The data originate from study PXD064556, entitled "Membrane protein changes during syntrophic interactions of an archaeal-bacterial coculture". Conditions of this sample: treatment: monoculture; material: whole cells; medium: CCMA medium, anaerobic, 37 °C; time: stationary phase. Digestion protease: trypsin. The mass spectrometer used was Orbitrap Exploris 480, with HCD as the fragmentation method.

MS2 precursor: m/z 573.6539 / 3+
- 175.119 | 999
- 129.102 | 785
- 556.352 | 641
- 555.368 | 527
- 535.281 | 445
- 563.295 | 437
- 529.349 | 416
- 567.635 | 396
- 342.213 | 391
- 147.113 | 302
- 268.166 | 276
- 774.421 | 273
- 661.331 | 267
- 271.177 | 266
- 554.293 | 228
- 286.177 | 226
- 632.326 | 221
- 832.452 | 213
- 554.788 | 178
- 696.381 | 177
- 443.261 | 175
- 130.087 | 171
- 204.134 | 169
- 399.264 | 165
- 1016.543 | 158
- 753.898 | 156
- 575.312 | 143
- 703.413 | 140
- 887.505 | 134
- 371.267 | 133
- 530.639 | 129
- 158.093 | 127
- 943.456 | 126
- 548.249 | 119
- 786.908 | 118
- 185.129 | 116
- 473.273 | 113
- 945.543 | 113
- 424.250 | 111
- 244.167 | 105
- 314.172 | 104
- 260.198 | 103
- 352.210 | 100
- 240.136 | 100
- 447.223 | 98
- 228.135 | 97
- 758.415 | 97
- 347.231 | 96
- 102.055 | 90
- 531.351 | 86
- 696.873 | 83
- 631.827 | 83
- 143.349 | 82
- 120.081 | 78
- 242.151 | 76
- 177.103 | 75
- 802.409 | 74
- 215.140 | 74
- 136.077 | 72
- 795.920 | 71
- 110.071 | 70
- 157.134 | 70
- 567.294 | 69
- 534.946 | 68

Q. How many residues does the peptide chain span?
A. Its length is 14 residues.

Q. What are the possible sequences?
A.
* EFRDIILEKKNEGK, probability 99%

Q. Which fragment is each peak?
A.
mz,ion
102.055,a1
120.081,imm. F
129.102,y1-H2O
130.087,y1-NH3
147.113,y1
204.134,y2
352.210,y6 2+
447.223,y4
473.273,y8 2+
530.639,y13 3+
548.249,b4
575.312,y5
661.331,b5
703.413,y6
758.415,b12 2+
774.421,b6
832.452,y7
887.505,b7
945.543,y8
1016.543,b8